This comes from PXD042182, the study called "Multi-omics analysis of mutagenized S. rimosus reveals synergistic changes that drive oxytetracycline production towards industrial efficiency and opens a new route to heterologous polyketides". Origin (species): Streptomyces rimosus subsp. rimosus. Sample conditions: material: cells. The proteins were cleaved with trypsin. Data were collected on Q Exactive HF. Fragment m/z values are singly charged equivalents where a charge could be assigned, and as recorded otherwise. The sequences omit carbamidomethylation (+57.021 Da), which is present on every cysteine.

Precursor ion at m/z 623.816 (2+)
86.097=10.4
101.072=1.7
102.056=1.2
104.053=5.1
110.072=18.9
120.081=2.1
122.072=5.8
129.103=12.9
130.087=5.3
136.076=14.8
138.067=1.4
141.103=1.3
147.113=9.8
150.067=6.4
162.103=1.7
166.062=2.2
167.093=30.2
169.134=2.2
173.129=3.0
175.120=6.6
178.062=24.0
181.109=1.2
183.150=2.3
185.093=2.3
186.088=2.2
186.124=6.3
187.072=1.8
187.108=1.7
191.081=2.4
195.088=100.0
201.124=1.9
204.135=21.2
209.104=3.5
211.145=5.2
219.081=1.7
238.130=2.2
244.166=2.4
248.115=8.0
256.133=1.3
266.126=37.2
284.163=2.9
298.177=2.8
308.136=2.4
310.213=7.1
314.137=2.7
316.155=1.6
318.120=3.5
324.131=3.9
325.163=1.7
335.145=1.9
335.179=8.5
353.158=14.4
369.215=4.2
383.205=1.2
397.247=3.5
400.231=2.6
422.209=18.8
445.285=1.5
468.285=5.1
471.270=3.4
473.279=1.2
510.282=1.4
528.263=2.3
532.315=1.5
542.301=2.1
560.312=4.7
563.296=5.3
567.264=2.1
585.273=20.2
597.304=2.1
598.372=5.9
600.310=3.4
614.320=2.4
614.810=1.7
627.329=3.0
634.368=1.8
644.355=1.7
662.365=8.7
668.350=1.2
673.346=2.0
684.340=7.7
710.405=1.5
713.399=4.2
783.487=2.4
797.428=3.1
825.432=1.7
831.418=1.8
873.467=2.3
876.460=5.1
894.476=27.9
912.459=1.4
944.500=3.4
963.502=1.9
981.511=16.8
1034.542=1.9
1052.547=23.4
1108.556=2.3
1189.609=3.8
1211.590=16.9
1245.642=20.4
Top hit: GHASPLVYSMGK, 99%
Formula: C55H87N15O16S; Theoretical neutral mass: 1245.6176 Da; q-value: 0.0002; From protein: Transketolase 2 (tktB, A0ABY3YVY9); Residues: 78-89; Species: Streptomyces rimosus
Ion assignments: 86.097 L/I immonium, 104.053 M immonium, 110.072 H immonium, 129.103 y_1-H2O, 130.087 y_1-NH3, 136.076 Y immonium, 147.113 y_1, 167.093 a_2, 181.109 internal HA-CO, 183.150 internal PL-CO, 185.093 internal SP, 186.124 y_2-H2O, 187.108 y_2-NH3, 195.088 b_2, 204.135 y_2, 209.104 internal HA, 211.145 internal PL, 219.081 internal SM, 238.130 a_3, 248.115 b_3-H2O, 266.126 b_3, 298.177 internal SPL, 310.213 internal PLV, 325.163 a_4, 335.145 b_4-H2O, 335.179 y_3, 353.158 b_4, 369.215 internal ASPL, 397.247 internal SPLV, 422.209 y_4, 473.279 internal PLVY, 560.312 internal PLVYS, 563.296 b_6, 567.264 y_5-H2O, 585.273 y_5, 614.810 prec-H2O^2+, 634.368 a_7, 644.355 b_7-H2O, 662.365 b_7, 684.340 y_6, 797.428 y_7, 825.432 b_8, 876.460 y_8-H2O, 894.476 y_8, 912.459 b_9, 963.502 y_9-H2O, 981.511 y_9, 1034.542 y_10-H2O, 1052.547 y_10, 1189.609 y_11